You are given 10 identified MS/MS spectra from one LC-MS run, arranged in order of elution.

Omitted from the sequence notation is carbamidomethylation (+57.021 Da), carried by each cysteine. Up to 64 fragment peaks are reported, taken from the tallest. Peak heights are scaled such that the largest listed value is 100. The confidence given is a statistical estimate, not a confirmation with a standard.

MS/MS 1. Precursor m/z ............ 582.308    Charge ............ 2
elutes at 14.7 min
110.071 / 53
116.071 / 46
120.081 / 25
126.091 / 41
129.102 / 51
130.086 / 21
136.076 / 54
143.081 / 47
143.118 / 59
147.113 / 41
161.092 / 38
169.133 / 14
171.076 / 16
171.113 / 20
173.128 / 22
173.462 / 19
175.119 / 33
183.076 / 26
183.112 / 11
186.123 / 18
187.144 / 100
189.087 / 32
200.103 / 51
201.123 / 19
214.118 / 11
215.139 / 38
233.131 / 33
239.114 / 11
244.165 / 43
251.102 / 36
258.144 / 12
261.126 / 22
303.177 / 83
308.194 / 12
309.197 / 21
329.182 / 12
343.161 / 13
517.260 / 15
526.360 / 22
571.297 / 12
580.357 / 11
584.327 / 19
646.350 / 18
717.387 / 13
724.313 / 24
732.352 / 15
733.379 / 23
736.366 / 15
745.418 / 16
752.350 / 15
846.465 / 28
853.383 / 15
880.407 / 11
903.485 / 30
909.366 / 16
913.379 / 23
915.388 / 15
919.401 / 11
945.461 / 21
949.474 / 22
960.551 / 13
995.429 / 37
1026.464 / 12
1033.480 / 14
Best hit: M[Oxidation]LGITTNAQAK
Reliability: 90%
Molecular formula: C48H86N14O17S
Annotated peaks: 147.113 [y1+], 733.379 [y7+], 846.465 [y8+], 903.485 [y9+], 261.126 [b2+], 129.102 [y1-H2O+], 130.086 [y1-NH3+], 201.123 [y2-NH3+], 329.182 [y3-NH3+], 233.131 [a2+]

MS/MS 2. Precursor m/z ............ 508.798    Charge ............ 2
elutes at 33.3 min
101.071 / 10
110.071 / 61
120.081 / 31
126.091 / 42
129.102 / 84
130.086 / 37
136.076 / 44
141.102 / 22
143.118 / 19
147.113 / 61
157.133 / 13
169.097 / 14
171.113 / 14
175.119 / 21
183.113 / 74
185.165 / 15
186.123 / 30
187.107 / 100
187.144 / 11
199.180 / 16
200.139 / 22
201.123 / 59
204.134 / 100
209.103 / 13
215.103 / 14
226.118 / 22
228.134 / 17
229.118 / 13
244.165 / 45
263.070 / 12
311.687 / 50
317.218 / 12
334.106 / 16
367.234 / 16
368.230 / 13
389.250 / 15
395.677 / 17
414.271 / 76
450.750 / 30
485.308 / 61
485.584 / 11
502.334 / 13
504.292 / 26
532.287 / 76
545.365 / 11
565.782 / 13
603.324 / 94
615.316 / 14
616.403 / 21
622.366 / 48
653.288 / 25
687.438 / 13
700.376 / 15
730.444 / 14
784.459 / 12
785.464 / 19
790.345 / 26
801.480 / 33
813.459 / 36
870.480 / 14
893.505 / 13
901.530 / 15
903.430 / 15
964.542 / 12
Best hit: [Gln->pyro-Glu]-QGLIHAPIGK
Reliability: 99%
Molecular formula: C47H77N13O12
Annotated peaks: 147.113 [y1+], 204.134 [y2+], 317.218 [y3+], 414.271 [y4+], 485.308 [y5+], 622.366 [y6+], 311.687 [y6++], 368.230 [y7++], 532.287 [b5+], 603.324 [b6+], 700.376 [b7+], 813.459 [b8+], 870.480 [b9+], 129.102 [y1-H2O+], 130.086 [y1-NH3+], 186.123 [y2-H2O+], 187.107 [y2-NH3+], 504.292 [a5+], 785.464 [a8+], 141.102 [internal AP-CO], 143.118 [internal GL-CO], 169.097 [internal AP], 171.113 [internal GL], 209.103 [internal HA], 101.071 [Q immonium], 110.071 [H immonium]
Probable co-eluting peptide: EVADM[Oxidation]AYDIINKK [z=3] - 229.118 [b2+], 389.250 [y3+], 502.334 [y4+], 730.444 [y6+], 893.505 [y7+], 964.542 [y8+]

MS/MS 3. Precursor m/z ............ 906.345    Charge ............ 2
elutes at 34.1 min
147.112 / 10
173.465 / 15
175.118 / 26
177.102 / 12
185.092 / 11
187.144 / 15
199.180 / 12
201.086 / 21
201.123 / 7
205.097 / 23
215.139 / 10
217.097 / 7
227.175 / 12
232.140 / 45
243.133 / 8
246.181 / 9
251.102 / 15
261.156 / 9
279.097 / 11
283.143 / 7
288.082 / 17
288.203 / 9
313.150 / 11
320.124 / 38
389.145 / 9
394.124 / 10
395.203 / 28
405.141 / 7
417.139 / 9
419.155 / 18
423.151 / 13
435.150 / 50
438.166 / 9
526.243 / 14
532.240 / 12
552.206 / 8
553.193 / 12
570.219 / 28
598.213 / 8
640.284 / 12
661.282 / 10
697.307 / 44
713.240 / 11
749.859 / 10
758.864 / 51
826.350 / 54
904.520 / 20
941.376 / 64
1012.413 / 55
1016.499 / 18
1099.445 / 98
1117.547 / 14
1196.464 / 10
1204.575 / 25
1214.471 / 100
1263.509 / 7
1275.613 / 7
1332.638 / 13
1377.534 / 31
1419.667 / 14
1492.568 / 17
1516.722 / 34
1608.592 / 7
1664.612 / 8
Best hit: FGDDYDSADEGNMYGR
Reliability: 99%
Molecular formula: C75H102N20O31S
Annotated peaks: 175.118 [y1+], 232.140 [y2+], 395.203 [y3+], 526.243 [y4+], 640.284 [y5+], 697.307 [y6+], 826.350 [y7+], 941.376 [y8+], 1012.413 [y9+], 1099.445 [y10+], 1214.471 [y11+], 1377.534 [y12+], 1492.568 [y13+], 1664.612 [y15+], 205.097 [b2+], 320.124 [b3+], 435.150 [b4+], 598.213 [b5+], 713.240 [b6+], 1196.464 [y11-H2O+], 417.139 [b4-H2O+], 177.102 [a2+], 570.219 [a5+], 251.102 [internal DY-CO], 279.097 [internal DY], 288.082 [internal GDD], 394.124 [internal DDY]

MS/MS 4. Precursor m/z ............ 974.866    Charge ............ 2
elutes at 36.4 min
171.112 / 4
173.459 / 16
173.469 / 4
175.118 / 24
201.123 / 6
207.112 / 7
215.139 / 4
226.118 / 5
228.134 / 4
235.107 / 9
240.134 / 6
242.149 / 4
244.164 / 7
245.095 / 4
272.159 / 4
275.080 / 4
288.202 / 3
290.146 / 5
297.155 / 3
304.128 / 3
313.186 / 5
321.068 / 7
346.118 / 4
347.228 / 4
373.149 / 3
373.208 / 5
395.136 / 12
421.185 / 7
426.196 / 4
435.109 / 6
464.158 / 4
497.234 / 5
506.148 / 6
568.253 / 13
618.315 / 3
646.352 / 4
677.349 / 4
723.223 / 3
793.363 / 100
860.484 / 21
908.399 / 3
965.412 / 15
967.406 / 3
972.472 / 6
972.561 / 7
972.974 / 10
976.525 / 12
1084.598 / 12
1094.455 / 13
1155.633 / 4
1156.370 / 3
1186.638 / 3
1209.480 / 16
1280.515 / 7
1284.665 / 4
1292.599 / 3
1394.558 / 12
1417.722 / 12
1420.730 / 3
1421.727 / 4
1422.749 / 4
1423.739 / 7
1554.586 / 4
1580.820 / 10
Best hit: YACCNADEGDPGAFMDR
Reliability: 99%
Molecular formula: C78H113N23O30S3
Annotated peaks: 175.118 [y1+], 290.146 [y2+], 421.185 [y3+], 568.253 [y4+], 793.363 [y7+], 965.412 [y9+], 1094.455 [y10+], 1209.480 [y11+], 1280.515 [y12+], 1394.558 [y13+], 1554.586 [y14+], 235.107 [b2+], 395.136 [b3+], 1156.370 [b10+], 723.223 [b6-NH3+], 207.112 [a2+], 226.118 [internal PGA], 275.080 [internal CN], 321.068 [internal CC], 346.118 [internal CNA], 435.109 [internal CCN], 506.148 [internal ACCN]

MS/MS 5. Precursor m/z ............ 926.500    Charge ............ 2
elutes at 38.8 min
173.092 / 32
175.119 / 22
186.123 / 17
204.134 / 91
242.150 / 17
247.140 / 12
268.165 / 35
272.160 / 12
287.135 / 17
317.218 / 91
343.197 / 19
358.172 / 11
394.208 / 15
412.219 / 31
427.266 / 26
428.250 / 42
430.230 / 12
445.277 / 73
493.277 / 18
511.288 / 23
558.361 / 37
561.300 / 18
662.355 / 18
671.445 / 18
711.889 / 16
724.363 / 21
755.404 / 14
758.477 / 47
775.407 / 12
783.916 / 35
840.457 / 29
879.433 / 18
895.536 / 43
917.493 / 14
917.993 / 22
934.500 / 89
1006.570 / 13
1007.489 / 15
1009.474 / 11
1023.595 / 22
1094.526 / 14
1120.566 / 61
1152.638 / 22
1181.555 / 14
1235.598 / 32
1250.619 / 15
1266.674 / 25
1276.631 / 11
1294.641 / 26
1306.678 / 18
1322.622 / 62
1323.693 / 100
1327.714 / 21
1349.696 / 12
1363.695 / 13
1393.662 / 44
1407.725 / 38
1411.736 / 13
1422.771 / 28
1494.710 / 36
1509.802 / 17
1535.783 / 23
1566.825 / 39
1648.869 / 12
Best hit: ATIGSVGNEQHSLIQLGK
Reliability: 99%
Molecular formula: C79H134N24O27
Annotated peaks: 204.134 [y2+], 317.218 [y3+], 445.277 [y4+], 558.361 [y5+], 671.445 [y6+], 758.477 [y7+], 895.536 [y8+], 1023.595 [y9+], 1152.638 [y10+], 1266.674 [y11+], 1323.693 [y12+], 662.355 [y12++], 1422.771 [y13+], 711.889 [y13++], 1509.802 [y14+], 755.404 [y14++], 1566.825 [y15+], 783.916 [y15++], 840.457 [y16++], 173.092 [b2+], 343.197 [b4+], 430.230 [b5+], 1094.526 [b11+], 1181.555 [b12+], 1294.641 [b13+], 1407.725 [b14+], 1535.783 [b15+], 1648.869 [b16+], 186.123 [y2-H2O+], 427.266 [y4-H2O+], 428.250 [y4-NH3+], 1006.570 [y9-NH3+], 1306.678 [y12-NH3+], 775.407 [y15-NH3++], 268.165 [b3-H2O+], 412.219 [b5-H2O+], 511.288 [b6-H2O+], 1276.631 [b13-H2O+], 917.493 [prec-H2O++], 917.993 [prec-NH3++], 242.150 [internal IQ], 272.160 [internal TIG], 358.172 [internal SVGN]

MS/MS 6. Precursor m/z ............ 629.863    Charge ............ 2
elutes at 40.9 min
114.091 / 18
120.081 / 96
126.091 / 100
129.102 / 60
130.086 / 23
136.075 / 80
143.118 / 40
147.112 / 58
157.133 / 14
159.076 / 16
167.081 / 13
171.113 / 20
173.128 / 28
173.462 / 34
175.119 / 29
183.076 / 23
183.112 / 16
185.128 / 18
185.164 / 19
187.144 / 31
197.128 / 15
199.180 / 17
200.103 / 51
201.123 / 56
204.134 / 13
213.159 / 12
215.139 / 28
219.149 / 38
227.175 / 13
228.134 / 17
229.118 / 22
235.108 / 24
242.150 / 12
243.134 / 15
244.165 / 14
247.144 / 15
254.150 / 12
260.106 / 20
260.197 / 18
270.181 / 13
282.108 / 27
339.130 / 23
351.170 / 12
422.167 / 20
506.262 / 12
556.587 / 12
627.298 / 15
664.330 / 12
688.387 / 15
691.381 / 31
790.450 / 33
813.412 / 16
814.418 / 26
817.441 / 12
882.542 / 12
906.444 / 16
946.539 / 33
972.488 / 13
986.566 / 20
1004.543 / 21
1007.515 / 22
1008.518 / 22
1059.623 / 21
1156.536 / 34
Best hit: AQIGVVGLAVM[Oxidation]GK
Reliability: 99%
Molecular formula: C55H99N15O16S
Annotated peaks: 147.112 [y1+], 204.134 [y2+], 351.170 [y3+], 691.381 [y7+], 790.450 [y8+], 946.539 [y10+], 1059.623 [y11+], 200.103 [b2+], 129.102 [y1-H2O+], 130.086 [y1-NH3+], 882.542 [y10-CH4SO+], 183.076 [b2-NH3+]

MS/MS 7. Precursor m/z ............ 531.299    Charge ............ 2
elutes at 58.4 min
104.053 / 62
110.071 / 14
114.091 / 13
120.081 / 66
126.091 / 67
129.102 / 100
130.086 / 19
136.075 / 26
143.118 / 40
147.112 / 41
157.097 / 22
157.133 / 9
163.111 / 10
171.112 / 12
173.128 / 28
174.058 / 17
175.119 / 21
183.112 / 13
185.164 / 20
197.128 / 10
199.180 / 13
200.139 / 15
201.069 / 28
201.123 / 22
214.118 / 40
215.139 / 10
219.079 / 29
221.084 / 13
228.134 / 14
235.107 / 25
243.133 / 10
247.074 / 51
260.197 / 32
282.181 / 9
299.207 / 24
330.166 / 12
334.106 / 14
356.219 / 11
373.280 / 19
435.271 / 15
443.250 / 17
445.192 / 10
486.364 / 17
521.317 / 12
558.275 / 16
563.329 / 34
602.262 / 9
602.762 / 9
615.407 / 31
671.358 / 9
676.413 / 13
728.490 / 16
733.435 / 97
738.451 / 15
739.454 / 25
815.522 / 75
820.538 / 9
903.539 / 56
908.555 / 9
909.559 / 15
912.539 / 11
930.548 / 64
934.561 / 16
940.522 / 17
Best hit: MDSLELILK
Reliability: 99%
Molecular formula: C47H84N10O15S
Annotated peaks: 147.112 [y1+], 260.197 [y2+], 373.280 [y3+], 486.364 [y4+], 615.407 [y5+], 728.490 [y6+], 815.522 [y7+], 930.548 [y8+], 247.074 [b2+], 334.106 [b3+], 129.102 [y1-H2O+], 130.086 [y1-NH3+], 912.539 [y8-H2O+], 219.079 [a2+], 330.166 [internal SLE], 356.219 [internal LEL], 443.250 [internal SLEL], 445.192 [internal DSLE], 104.053 [M immonium]
Probable co-eluting peptide: GVGLGIQFLR [z=2] - 157.097 [b2+], 175.119 [y1+], 214.118 [b3+], 435.271 [y3+], 563.329 [y4+], 676.413 [y5+], 733.435 [y6+], 903.539 [y8+]

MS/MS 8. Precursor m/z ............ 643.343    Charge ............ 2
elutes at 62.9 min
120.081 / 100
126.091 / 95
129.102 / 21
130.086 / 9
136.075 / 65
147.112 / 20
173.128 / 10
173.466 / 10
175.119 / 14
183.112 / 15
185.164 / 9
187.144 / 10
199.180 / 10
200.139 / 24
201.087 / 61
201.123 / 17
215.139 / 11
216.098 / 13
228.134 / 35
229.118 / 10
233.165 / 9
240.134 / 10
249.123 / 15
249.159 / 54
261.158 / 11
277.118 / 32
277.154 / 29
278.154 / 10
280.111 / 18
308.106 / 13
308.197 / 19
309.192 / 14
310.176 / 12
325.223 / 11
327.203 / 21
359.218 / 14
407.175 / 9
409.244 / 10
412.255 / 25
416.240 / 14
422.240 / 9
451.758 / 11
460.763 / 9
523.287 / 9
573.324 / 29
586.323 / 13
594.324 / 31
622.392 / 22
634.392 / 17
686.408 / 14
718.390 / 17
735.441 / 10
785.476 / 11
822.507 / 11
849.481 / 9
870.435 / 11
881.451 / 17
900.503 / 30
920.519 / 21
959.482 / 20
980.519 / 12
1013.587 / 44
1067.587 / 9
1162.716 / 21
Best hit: QVVPPLTNAFEA
Reliability: 99%
Molecular formula: C59H92N14O18
Annotated peaks: 959.482 [y9+], 228.134 [b2+], 327.203 [b3+], 634.392 [b6+], 735.441 [b7+], 849.481 [b8+], 920.519 [b9+], 1067.587 [b10+], 201.087 [y2-H2O+], 309.192 [b3-H2O+], 310.176 [b3-NH3+], 200.139 [a2+], 308.197 [internal PPL], 409.244 [internal PPLT], 523.287 [internal PPLTN], 594.324 [internal PPLTNA], 120.081 [F immonium]

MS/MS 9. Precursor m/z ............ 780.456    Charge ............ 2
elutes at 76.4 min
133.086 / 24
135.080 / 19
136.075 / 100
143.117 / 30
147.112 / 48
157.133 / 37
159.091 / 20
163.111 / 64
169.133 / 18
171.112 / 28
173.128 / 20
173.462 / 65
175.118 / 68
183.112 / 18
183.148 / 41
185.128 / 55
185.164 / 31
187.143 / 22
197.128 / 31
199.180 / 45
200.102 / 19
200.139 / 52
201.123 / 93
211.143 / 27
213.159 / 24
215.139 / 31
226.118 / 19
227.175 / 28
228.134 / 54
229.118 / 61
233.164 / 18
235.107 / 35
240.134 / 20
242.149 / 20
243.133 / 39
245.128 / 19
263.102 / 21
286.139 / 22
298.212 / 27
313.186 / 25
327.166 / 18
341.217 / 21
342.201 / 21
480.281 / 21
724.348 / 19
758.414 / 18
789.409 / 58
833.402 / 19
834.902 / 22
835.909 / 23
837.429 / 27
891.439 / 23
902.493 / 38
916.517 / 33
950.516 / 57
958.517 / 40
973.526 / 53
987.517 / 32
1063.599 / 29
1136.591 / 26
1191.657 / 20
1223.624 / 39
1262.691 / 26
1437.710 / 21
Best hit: LAIAQILLDEGYIK
Reliability: 99%
Molecular formula: C73H122N16O21
Annotated peaks: 147.112 [y1+], 480.281 [y4+], 724.348 [y6+], 837.429 [y7+], 950.516 [y8+], 1063.599 [y9+], 1191.657 [y10+], 1262.691 [y11+], 185.128 [b2+], 298.212 [b3+], 157.133 [a2+], 313.186 [internal IAQ], 342.201 [internal LLD], 136.075 [Y immonium]

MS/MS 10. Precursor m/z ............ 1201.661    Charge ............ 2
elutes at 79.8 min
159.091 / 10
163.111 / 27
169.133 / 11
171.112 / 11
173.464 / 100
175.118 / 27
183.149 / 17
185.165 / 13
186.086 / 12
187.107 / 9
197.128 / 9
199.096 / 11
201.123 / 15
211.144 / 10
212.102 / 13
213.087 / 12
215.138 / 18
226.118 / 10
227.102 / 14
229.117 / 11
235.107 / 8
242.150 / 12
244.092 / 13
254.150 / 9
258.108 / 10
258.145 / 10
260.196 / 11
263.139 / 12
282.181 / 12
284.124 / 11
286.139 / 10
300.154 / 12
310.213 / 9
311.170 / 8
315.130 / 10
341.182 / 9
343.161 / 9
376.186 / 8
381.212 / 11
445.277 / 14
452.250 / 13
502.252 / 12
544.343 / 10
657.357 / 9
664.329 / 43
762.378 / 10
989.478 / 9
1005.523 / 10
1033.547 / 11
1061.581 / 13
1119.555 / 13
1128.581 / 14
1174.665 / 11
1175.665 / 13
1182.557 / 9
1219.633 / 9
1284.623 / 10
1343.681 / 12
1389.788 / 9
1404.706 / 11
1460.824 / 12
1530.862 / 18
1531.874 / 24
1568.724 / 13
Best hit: SALQNATSVAATLLTTESVVANIK
Reliability: 90%
Molecular formula: C103H180N28O37
Annotated peaks: 260.196 [y2+], 445.277 [y4+], 544.343 [y5+], 1061.581 [y10+], 1174.665 [y11+], 1530.862 [y15+], 254.150 [b3-H2O+], 1175.665 [y11+ isotope], 1531.874 [y15+ isotope]

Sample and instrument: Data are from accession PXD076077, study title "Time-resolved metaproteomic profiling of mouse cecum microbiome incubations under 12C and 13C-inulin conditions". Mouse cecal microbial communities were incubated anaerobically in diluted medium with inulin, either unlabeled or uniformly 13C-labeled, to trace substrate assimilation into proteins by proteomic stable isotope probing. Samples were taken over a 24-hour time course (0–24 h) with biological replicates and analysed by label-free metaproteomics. Digestion: trypsin. Spectra were acquired by HCD fragmentation; the instrument was Orbitrap Fusion.